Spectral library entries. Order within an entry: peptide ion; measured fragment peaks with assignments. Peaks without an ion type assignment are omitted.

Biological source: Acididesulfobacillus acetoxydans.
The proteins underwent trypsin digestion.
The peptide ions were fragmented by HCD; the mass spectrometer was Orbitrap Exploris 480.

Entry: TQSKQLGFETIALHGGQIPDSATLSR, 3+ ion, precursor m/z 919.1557
1417.76; 57 "b13" | 1338.67; 235 "y13" | 1263.69; 227 "y24 2+" | 1220.66; 83 "y23 2+ isotope" | 1220.15; 42 "y23 2+" | 1201.62; 444 "y12" |
1156.62; 243 "y22 2+ isotope" | 1156.12; 135 "y22 2+" | 1147.61; 126 "y22-NH3 2+" | 1147.10; 42 "y22-H2O 2+" | 1144.58; 117 "y11" | 1120.55; 43 "b10" |
1092.09; 201 "y21 2+" | 1035.55; 327 "y20 2+" | 1007.03; 56 "y19 2+" | 959.52; 138 "y9" | 955.51; 56 "b18 2+" | 913.50; 1000 "precursor-NH3 3+" |
913.14; 59 "precursor-H2O 3+" | 899.47; 95 "b17 2+ isotope" | 898.97; 57 "b17 2+" | 891.49; 46 "b8 isotope" | 890.48; 42 "b8" | 885.47; 52 "y25 3+" |
868.99; 61 "y17 2+" | 846.44; 538 "y8" | 806.43; 57 "b15 2+" | 777.93; 58 "b14 2+" | 761.91; 46 "y15 2+" | 726.39; 54 "y14 2+" |
686.39; 121 "b6" | 669.85; 309 "y13 2+" | 634.35; 160 "y6" | 573.30; 177 "b5" | 560.79; 48 "b10 2+" | 555.29; 51 "b5-H2O" |
445.24; 48 "b4" | 317.15; 90 "b3" | 230.11; 248 "b2" | 175.12; 78 "y1" | 120.08; 57 "immonium F" | 110.07; 201 "immonium H"
Match confidence: 0.99